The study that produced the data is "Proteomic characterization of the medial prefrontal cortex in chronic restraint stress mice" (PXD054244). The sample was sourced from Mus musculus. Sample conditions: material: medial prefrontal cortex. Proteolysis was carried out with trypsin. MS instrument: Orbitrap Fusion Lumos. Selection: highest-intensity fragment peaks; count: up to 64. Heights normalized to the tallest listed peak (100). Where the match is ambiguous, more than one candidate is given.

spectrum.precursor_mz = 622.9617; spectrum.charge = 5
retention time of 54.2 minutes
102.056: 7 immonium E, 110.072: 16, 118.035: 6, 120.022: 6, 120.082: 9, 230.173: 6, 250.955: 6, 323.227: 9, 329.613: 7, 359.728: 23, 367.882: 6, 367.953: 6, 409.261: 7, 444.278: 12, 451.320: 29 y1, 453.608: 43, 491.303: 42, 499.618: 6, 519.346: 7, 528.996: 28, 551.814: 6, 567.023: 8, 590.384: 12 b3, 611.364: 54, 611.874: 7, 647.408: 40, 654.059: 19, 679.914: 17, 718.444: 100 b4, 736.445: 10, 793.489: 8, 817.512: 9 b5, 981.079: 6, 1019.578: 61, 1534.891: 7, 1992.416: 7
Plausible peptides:
1. (+304.21)-AITQVSK(+304.21)GTC(+57.02)EQGPSIVTPPK(+304.21)	60%
2. something else	40%
Neutral mass: 3109.772 Da